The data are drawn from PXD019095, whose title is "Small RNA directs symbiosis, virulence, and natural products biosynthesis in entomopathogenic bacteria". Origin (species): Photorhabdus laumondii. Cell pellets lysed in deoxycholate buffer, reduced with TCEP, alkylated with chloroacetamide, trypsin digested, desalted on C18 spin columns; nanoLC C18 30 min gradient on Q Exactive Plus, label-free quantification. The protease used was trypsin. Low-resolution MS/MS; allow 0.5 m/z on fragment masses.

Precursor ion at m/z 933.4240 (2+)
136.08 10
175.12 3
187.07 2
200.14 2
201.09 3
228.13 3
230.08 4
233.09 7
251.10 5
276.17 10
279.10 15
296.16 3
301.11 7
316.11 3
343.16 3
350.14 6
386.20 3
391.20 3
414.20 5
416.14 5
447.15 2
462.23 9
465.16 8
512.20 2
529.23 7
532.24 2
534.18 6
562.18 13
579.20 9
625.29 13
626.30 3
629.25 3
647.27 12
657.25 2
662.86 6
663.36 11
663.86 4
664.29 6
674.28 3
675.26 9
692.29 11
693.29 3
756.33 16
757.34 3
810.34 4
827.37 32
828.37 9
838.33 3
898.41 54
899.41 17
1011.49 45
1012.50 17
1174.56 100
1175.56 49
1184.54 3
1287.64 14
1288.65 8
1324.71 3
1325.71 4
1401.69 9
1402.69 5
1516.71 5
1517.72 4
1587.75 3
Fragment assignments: 175.12 y1 | 276.17 y2 | 462.23 y4 | 625.29 y5 | 756.33 y6 | 827.37 y7 | 898.41 y8 | 1011.49 y9 | 1174.56 y10 | 1287.64 y11 | 1401.69 y12 | 279.10 b2 | 350.14 b3 | 810.34 y7-NH3 | 692.29 y12-H2O++ | 447.15 b4-NH3 | 674.28 b6-NH3 | 251.10 a2 | 663.36 a6 | 626.30 y5 13C | 757.34 y6 13C | 828.37 y7 13C | 899.41 y8 13C | 1012.50 y9 13C | 1175.56 y10 13C | 1288.65 y11 13C | 1402.69 y12 13C
Call: YDANNIYLAAMYGETR picked at isotope +1
P(correct): 90%
Modifications: none | Calculated monoisotopic mass: 1863.8461 Da | Bonds covered: 13 of 15 | Observed mass: 1864.833 Da (M+1 peak) | Order not fixed by the main ion series: Y1-D2, G13-E14